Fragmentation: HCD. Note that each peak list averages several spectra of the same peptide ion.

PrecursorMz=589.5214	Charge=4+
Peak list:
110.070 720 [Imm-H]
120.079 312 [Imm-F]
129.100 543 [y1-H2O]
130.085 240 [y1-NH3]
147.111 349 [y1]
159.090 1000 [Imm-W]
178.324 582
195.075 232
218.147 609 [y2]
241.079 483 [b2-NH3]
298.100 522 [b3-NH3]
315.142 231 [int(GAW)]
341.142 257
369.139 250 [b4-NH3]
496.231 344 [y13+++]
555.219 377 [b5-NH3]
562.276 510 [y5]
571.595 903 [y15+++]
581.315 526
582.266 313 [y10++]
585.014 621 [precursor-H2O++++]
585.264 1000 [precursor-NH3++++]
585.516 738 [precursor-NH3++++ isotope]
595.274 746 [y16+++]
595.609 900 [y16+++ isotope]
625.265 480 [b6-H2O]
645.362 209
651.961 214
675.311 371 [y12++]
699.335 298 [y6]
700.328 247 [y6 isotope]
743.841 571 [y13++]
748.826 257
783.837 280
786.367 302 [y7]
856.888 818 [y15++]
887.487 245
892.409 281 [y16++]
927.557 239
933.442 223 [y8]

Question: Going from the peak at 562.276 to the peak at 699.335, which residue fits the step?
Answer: A residue mass of 137.059, that of histidine (H), matches the observed gap of 137.059.

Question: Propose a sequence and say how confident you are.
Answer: QEGAWAPEHSVTEFSHSQEAK (very high)

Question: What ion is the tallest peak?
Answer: The peak at m/z 159.090 comes from Imm-W, that is, the immonium ion of tryptophan.

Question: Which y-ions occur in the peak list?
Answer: y1, y2, y5, y6, y7, y8, y10, y12, y13, y15 and y16.

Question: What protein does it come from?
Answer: Multifunctional conjugation protein TraI (traI, P14565), residues 1166 to 1186.

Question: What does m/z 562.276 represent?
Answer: What appears at m/z 562.276 is y5, namely the last 5 residues (SQEAK), charge 1+.